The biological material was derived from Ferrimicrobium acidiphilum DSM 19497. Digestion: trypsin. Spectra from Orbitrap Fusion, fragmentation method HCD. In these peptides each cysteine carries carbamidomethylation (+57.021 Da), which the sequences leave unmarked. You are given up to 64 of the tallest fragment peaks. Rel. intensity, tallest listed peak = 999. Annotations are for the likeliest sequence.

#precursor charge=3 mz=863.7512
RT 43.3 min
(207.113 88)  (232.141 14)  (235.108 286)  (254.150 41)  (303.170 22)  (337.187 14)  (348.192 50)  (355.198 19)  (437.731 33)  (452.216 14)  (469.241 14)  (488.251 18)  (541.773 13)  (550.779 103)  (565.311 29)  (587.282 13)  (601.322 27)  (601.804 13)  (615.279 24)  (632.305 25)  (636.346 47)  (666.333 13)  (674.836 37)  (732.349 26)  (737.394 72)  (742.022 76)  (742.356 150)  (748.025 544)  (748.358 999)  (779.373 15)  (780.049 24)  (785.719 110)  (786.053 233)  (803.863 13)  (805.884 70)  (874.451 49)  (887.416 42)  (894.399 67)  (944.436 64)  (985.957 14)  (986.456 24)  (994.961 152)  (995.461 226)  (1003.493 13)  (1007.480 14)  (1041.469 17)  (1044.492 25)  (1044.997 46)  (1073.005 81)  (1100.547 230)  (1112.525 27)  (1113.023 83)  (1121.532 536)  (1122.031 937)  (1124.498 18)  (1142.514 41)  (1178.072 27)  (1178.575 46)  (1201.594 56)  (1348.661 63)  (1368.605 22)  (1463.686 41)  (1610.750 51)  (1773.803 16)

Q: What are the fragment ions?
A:
m/z 232.14: y2 +GR
m/z 565.31: y5 +SFV
m/z 636.35: y6 +A
m/z 737.39: y7 +T
m/z 874.45: y8 +H
m/z 437.73: y8 2+
m/z 1003.49: y9 +Q(deam)
m/z 1100.55: y10 +P
m/z 550.78: y10 2+
m/z 1201.59: y11 +T
m/z 1348.66: y12 +F
m/z 674.84: y12 2+
m/z 1463.69: y13 +D
m/z 732.35: y13 2+
m/z 1610.75: y14 +F
m/z 805.88: y14 2+
m/z 887.42: y15 2+ +Y
m/z 944.44: y16 2+ +N
m/z 994.96: y17 2+ +T
m/z 1044.49: y18 2+ +V
m/z 1073.01: y19 2+ +G
m/z 1121.53: y20 2+ +P
m/z 748.03: y20 3+
m/z 1178.07: y21 2+ +L
m/z 785.72: y21 3+
m/z 235.11: b2 +YA
m/z 348.19: b3 +L
m/z 541.77: y10-H2O 2+
m/z 985.96: y17-H2O 2+
m/z 1112.53: y20-H2O 2+
m/z 1113.02: y20-NH3 2+
m/z 207.11: a2
m/z 254.15: internal PGV
m/z 355.20: internal PGVT
m/z 469.24: internal PGVTN
m/z 632.31: internal PGVTNY
m/z 748.36: y20 3+ isotope
m/z 786.05: y21 3+ isotope
m/z 986.46: y17-H2O 2+ isotope
m/z 995.46: y17 2+ isotope
m/z 1045.00: y18 2+ isotope
m/z 1122.03: y20 2+ isotope
m/z 1178.58: y21 2+ isotope

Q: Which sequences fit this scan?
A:
* YALPGVTNYFDFTPQ(deam)HTASFVGR [99%]